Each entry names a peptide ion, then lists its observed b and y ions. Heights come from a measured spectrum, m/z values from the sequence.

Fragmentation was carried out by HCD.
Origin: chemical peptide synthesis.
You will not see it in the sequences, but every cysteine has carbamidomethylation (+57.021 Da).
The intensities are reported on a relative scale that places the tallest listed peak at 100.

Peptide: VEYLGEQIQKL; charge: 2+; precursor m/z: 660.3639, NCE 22
132.102 <2.00> <y1>
229.118 <100.00> <b2>
260.197 <74.02> <y2>
388.255 <24.00> <y3>
392.182 <79.00> <b3>
464.777 <2.00> <y8++>
501.340 <13.00> <y4>
505.266 <31.01> <b4>
546.308 <66.02> <y9++>
562.287 <7.00> <b5>
594.817 <24.00> <b10++>
610.830 <10.00> <y10++>
629.398 <11.00> <y5>
691.330 <13.00> <b6>
758.441 <10.00> <y6>
815.462 <87.99> <y7>
819.388 <13.00> <b7>
928.546 <35.01> <y8>
932.472 <20.00> <b8>
1060.531 <35.01> <b9>
1091.609 <58.01> <y9>
1188.626 <2.00> <b10>
1220.652 <4.00> <y10>

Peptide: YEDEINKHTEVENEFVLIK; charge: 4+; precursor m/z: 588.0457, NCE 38
147.113 <100.00> <y1>
187.144 <7.00> <y3++>
260.197 <79.00> <y2>
293.113 <49.00> <b2>
373.281 <77.00> <y3>
408.140 <31.01> <b3>
472.349 <66.99> <y4>
515.235 <4.00> <b8++>
537.183 <18.99> <b4>
565.759 <11.00> <b9++>
619.418 <39.99> <y5>
630.281 <25.00> <b10++>
650.267 <5.00> <b5>
679.815 <16.00> <b11++>
744.336 <12.00> <b12++>
748.460 <8.00> <y6>
801.358 <16.00> <b13++>
862.503 <8.00> <y7>
865.879 <8.00> <b14++>
892.405 <4.00> <b7>
1029.464 <5.00> <b8>

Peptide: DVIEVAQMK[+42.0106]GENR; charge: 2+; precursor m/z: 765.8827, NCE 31
175.119 <13.00> <y1>
215.103 <35.01> <b2>
289.162 <14.00> <y2>
328.187 <30.00> <b3>
457.229 <33.01> <b4>
475.226 <38.99> <y4>
556.298 <11.00> <b5>
627.335 <5.00> <b6>
645.331 <27.00> <y5>
776.372 <34.01> <y6>
886.434 <5.00> <b8>
904.431 <41.99> <y7>
975.468 <100.00> <y8>
1074.536 <45.00> <y9>
1203.579 <39.99> <y10>
1316.663 <4.00> <y11>